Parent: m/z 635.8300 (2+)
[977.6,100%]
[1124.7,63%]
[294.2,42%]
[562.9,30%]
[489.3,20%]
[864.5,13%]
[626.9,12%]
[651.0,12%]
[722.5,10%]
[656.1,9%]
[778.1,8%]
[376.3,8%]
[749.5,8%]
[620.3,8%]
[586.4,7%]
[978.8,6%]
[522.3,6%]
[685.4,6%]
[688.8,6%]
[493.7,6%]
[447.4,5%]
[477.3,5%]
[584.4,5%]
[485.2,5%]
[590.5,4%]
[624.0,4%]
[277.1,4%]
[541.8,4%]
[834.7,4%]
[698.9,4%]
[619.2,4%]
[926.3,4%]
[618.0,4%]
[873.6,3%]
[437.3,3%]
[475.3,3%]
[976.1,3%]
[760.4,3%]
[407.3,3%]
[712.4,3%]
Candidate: (+229.16)-DQIYDIFQ
Confidence: confident
Monoisotopic mass: 1269.6444 Da
Precursor error: +0.8 ppm
Share of listed intensity explained: 59%
Cleavages seen: 5 of 7
Observed mass: 1269.645 Da
Termini: one end was not made by the enzyme
Residues the ladder does not order: D1-I3
Ions assigned: {"977.6": "b_6", "1124.7": "b_7", "294.2": "y_2", "864.5": "b_5", "626.9": "precursor-H2O^2", "749.5": "b_4", "586.4": "b_3", "978.8": "b_6 isotope", "522.3": "y_4", "685.4": "y_5", "277.1": "y_2-NH3", "407.3": "y_3"}

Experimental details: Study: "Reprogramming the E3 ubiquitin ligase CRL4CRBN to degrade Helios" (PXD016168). In terms of species, the sample is from Homo sapiens. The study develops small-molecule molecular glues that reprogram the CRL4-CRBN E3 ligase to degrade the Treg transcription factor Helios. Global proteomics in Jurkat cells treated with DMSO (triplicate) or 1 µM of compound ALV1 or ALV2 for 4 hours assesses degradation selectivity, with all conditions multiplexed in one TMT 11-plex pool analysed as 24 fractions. The peptides come from proteins digested with trypsin. Peptides were fragmented with CID and the spectra were recorded on Orbitrap Fusion Lumos. Expect fragment mass errors of up to 0.5 m/z.